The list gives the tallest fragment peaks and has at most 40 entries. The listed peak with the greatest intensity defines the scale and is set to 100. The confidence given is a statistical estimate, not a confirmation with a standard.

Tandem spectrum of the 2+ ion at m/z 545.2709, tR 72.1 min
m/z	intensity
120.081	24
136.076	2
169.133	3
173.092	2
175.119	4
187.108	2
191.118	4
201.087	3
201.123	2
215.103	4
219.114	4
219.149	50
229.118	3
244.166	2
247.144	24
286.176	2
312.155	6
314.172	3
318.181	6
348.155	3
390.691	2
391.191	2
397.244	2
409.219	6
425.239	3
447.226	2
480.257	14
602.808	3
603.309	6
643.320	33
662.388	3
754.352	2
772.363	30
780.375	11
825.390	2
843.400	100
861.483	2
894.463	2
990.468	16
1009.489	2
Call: VFAEYASFR (prob. 99%)
Modifications: none; Calculated mass: 1088.5291 Da; Backbone bonds with an ion: 7 of 8; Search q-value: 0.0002; Order taken from the database: S7-F8
Identified fragments:
ion	m/z
y1	175.119
y3	409.219
y4	480.257
y5	643.320
y6	772.363
y7	843.400
y8	990.468
b2	247.144
b3	318.181
b4	447.226
y6-H2O	754.352
y7-H2O	825.390
a2	219.149
int AE-CO	173.092
int FA-CO	191.118
int AE	201.087
int FA	219.114
int FAE	348.155
imm(F)	120.081
imm(Y)	136.076

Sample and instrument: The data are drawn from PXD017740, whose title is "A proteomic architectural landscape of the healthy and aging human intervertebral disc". Sample source (organism): Homo sapiens. Conditions of this sample: material: intervertebral disc; extract: 4M guanidine hydrochloride extract, tryptic peptides; fraction: high pH reversed-phase fraction 2. Proteolytic enzyme: trypsin. Peptides were fragmented with HCD and the spectra were recorded on Orbitrap Fusion Lumos.